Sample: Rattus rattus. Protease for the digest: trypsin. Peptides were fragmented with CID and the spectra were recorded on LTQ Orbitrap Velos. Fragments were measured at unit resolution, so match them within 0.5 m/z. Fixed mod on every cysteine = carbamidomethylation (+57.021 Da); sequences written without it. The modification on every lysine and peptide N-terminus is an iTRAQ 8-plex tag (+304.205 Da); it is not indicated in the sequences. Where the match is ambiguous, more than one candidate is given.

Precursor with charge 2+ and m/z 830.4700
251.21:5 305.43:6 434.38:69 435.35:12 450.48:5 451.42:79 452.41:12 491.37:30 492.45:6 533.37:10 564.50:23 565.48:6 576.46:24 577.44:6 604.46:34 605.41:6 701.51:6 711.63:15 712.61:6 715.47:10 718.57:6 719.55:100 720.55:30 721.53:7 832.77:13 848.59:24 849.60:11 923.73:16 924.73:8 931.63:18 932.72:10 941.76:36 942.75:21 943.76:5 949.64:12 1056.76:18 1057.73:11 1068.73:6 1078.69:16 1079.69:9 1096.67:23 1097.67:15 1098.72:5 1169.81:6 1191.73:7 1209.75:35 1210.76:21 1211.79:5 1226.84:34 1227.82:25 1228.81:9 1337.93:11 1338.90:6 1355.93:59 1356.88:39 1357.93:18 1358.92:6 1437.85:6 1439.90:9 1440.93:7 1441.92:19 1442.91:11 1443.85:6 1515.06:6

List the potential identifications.
1. EGIDETFIK | 99%

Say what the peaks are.
719.55 b4; 451.42 y1; 434.38 b1; 941.76 y5; 1209.75 b8; 604.46 b3; 1226.84 y8; 720.55 b4 isotope; 491.37 b2; 1227.82 y8 isotope; 576.46 a3; 848.59 b5; 564.50 y2; 1096.67 b7; 1210.76 b8 isotope; 942.75 y5 isotope; 1056.76 y6; 931.63 b6-18; 923.73 y5-18; 1078.69 b7-18; 711.63 y3; 1097.67 b7 isotope; 452.41 y1 isotope; 435.35 b1 isotope; 949.64 b6; 849.60 b5 isotope; 1057.73 y6 isotope; 932.72 b6-18 isotope; 1079.69 b7-18 isotope; 924.73 y5-18 isotope; 1191.73 b8-18; 605.41 b3 isotope; 701.51 b4-18; 565.48 y2 isotope; 492.45 b2 isotope; 1169.81 y7; 1068.73 a7; 712.61 y3 isotope

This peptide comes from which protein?
HEAT repeat-containing protein 1 (Heatr1, M0R3U0, Rattus norvegicus), residues 511 to 519.

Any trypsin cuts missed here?
It has none.

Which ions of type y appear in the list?
y1, y2, y3, y5, y6, y7 and y8.

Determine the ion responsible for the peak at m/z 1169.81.
For m/z 1169.81, the assignment is y7: the last 7 residues (IDETFIK), charge 1+.